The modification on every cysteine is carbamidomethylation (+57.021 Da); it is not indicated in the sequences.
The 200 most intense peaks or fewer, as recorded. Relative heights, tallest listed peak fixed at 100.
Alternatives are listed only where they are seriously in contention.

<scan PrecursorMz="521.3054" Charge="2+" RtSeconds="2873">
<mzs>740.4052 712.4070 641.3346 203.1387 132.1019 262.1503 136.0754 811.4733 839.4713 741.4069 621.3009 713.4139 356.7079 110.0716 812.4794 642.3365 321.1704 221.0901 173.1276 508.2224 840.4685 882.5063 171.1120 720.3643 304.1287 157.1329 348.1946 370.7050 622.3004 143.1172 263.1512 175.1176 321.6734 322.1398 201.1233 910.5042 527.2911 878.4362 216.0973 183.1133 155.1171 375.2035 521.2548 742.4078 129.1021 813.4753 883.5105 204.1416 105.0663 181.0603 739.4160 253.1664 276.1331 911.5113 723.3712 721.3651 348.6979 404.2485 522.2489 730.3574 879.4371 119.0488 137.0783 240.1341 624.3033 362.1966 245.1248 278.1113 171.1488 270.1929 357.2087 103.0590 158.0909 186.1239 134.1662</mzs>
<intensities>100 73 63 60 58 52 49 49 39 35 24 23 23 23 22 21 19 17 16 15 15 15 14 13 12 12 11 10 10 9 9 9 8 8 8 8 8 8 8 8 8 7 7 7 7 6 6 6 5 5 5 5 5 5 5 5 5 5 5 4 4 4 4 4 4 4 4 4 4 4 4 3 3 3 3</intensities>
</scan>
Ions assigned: 132.10 y1, 203.14 y2, 270.19 b2, 527.29 b4, 641.33 b5, 321.17 b5++, 740.41 b6, 370.71 b6++, 839.47 b7, 910.50 b8, 253.17 b2-NH3, 624.30 b5-NH3, 723.37 b6-NH3, 362.20 b6-NH3++, 712.41 a6, 811.47 a7, 143.12 int VA-CO, 171.11 int VA, 204.14 y2 isotope, 321.67 b5++ isotope, 642.34 b5 isotope, 713.41 a6 isotope, 741.41 b6 isotope, 742.41 b6 2nd isotope, 812.48 a7 isotope, 813.48 a7 2nd isotope, 840.47 b7 isotope, 911.51 b8 isotope
Proposed peptide: LRQENVVAL
ID confidence: 0.99
Molecular formula: C45H80N14O14
Monoisotopic mass: 1040.5978 Da
Matched intensity: 59%
Backbone bonds with an ion: 6 of 8
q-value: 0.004
Neutral mass: 1040.596 Da
Order not fixed by the main ion series: L1-R2, Q3-E4

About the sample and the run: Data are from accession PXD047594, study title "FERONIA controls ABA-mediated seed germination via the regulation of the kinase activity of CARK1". organism=Arabidopsis thaliana. Recorded for this sample: material: immunoprecipitated protein; extract: immunoprecipitation, tryptic digest. Proteins were proteolysed with trypsin. The measurements used Q Exactive HF as the mass spectrometer and HCD for fragmentation.